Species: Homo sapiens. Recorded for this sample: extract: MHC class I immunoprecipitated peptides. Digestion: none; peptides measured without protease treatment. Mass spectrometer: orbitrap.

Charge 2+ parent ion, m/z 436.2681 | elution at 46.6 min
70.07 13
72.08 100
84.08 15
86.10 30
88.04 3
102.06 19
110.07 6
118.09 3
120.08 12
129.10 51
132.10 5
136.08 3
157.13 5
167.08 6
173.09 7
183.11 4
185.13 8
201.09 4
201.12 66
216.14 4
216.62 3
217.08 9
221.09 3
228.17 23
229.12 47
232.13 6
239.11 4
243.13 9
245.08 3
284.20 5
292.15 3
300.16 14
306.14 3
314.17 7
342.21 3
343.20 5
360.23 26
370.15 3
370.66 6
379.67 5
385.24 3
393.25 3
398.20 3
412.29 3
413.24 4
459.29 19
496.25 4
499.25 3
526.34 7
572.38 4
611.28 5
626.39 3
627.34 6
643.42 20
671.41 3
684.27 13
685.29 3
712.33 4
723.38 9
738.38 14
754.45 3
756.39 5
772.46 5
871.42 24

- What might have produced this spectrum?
  VEAIVKNV
Confidence in the match: 99%

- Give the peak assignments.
  imm(V) 72.08; imm(K-NH3) 84.08; imm(L/I) 86.10; imm(E) 102.06; y1 118.09; internal-AI-CO 157.13; internal-EA-CO 173.09; internal-AI 185.13; internal-EA 201.09; a2 201.12; internal-VK 228.17; b2 229.12; y2 232.13; internal-AIV 284.20; b3 300.16; internal-EAI 314.17; y3-H2O 342.21; y3-NH3 343.20; y3 360.23; a4 385.24; internal-AIVK 412.29; b4 413.24; y4 459.29; y5 572.38; y6-NH3 626.39; y6 643.42; b7 754.45; y7 772.46

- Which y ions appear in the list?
  y1, y2, y3, y4, y5, y6 and y7.

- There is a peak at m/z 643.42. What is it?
  What appears at m/z 643.42 is y6, namely the last 6 residues (AIVKNV), charge 1+.

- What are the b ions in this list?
  b2, b3, b4 and b7.

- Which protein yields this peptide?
  TATA-binding protein-associated factor 172 (BTAF1, O14981), residues 66 to 73.